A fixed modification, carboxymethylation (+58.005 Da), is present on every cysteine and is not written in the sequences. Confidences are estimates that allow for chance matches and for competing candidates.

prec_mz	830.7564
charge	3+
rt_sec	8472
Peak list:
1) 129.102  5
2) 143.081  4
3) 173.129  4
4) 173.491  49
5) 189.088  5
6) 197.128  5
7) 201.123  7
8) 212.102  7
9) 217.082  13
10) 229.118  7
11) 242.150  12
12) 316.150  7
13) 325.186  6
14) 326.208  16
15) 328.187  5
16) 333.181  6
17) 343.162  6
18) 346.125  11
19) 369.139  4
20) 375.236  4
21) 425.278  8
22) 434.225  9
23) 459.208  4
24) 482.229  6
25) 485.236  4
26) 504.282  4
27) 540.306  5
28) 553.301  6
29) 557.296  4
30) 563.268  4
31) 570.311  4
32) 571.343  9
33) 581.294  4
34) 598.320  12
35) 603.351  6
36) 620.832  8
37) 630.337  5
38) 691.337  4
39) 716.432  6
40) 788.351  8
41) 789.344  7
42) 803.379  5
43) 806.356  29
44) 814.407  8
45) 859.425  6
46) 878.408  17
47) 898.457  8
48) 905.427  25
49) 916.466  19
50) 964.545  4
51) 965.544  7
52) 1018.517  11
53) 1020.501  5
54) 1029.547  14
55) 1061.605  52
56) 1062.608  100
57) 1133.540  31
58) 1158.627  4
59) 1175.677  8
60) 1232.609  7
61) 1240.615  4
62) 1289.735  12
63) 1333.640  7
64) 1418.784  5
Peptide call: SEEIKDTILQTVDLVS(fo)QETGEK
Confidence: fairly confident
Elemental formula: C105H176N26O43
Calculated monoisotopic mass: 2489.2385 Da
Mass error: +3.6 ppm
Backbone bonds with an ion: 16 of 21
From protein: STE20-like serine/threonine-protein kinase (SLK, Q9H2G2)
Organism: Homo sapiens
Neutral mass: 2489.247 Da
Order not shown by the fragments: S1-E2, K5-T7, G20-K22
Fragment annotation:
y1-H2O 129.102
a2 189.088
b2 217.082
y3-NH3 316.150
VDL internal 328.187
y3 333.181
b6-NH3²⁺ 343.162
b3 346.125
y4 434.225
b4 459.208
y5 563.268
b10-H2O²⁺ 570.311
b11-H2O²⁺ 620.832
y6 691.337
y7-H2O 788.351
b7 803.379
y7 806.356
b8-H2O 898.457
y8 905.427
b8 916.466
y9 1018.517
b18-NH3²⁺ 1020.501
b9 1029.547
y10 1133.540
y11 1232.609
y12 1333.640

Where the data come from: Organism of origin: Homo sapiens. Sample conditions: material: immortalized podocytes, streptavidin pulldown. Proteolysis was carried out with trypsin. What were the spectra measured on? Orbitrap Fusion.